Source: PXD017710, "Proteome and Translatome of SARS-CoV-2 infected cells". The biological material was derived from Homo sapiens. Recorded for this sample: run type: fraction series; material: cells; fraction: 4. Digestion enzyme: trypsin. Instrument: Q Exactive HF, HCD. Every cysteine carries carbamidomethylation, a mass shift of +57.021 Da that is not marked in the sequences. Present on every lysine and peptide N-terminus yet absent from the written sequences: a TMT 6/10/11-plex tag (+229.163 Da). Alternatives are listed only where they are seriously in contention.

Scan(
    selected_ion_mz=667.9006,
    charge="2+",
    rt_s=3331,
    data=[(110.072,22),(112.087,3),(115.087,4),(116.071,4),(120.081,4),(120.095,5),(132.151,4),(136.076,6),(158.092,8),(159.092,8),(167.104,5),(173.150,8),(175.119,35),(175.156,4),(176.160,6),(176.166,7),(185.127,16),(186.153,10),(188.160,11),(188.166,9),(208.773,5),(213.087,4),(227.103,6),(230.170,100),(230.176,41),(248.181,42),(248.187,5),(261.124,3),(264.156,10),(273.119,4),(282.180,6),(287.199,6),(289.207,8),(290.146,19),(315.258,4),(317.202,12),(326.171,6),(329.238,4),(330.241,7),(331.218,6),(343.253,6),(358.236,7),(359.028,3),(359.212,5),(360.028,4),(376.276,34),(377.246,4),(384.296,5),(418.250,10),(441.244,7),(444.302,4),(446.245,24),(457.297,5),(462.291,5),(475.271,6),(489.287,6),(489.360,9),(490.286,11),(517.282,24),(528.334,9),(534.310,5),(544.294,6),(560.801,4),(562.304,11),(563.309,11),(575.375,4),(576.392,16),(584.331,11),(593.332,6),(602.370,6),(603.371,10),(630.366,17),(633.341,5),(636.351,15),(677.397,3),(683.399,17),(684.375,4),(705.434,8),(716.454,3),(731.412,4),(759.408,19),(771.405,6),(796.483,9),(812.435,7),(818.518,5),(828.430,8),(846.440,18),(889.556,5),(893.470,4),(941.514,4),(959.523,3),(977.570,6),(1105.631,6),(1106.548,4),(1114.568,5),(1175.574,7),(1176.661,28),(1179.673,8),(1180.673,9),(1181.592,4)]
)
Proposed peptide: SEALESIK
Probability: 99%
Mods: only the fixed ones
Calculated mass: 1333.7859 Da
Explained intensity: 34%
Bond coverage: 7 of 7
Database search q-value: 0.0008
From protein: Early endosome antigen 1 (EEA1, Q15075)
Order not fixed by the main ion series: none
Fragment assignments: 230.170 is whole tag; 289.207 is a(1)+; 317.202 is b(1)+; 376.276 is y(1)+; 418.250 is a(2)+; 446.245 is b(2)+; 489.287 is a(3)+; 489.360 is y(2)+; 517.282 is b(3)+; 576.392 is y(3)+; 602.370 is a(4)+; 630.366 is b(4)+; 705.434 is y(4)+; 731.412 is a(5)+; 759.408 is b(5)+; 818.518 is y(5)+; 828.430 is b(6)-H2O+; 846.440 is b(6)+; 889.556 is y(6)+; 941.514 is b(7)-H2O+; 959.523 is b(7)+